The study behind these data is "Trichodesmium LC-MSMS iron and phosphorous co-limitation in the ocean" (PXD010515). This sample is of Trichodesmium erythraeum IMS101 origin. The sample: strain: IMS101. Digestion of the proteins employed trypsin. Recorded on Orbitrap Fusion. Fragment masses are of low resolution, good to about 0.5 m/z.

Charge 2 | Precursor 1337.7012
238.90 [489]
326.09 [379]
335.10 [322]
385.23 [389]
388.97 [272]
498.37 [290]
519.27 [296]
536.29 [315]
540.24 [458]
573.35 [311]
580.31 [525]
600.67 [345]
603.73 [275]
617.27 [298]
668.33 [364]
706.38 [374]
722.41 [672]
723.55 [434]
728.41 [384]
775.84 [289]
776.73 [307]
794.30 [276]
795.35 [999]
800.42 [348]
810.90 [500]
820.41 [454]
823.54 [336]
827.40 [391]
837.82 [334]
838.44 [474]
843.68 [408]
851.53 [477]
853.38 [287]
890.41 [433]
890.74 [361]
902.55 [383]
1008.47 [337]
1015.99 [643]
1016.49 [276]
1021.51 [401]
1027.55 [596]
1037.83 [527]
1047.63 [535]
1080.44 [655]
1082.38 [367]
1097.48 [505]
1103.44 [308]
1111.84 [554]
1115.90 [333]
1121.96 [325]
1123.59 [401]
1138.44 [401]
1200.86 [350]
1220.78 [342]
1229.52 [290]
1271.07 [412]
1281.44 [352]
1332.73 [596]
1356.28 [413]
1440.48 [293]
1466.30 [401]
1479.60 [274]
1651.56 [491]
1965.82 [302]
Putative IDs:
- AVILTHSETSTGVLNDLETINGYVK 90%
Elemental formula: C117H192N30O41; Precursor error: +0.6 ppm; Explained intensity: 12%; Bonds covered: 5 of 24; Protein match: Serine--glyoxylate transaminase (Tery_3167, Q10ZM9); Residues: 134-158; Order not fixed by the main ion series: A1-T5, H6-S7, T9-E18, T19-I20, N21-K25
Interpreted peaks:
mz,ion
498.37,b5
580.31,y5
617.27,b6-H2O
722.41,b7
794.30,y7
851.53,b8
853.38,y16-H2O(2+) or y16-NH3(2+)
1021.51,b10-H2O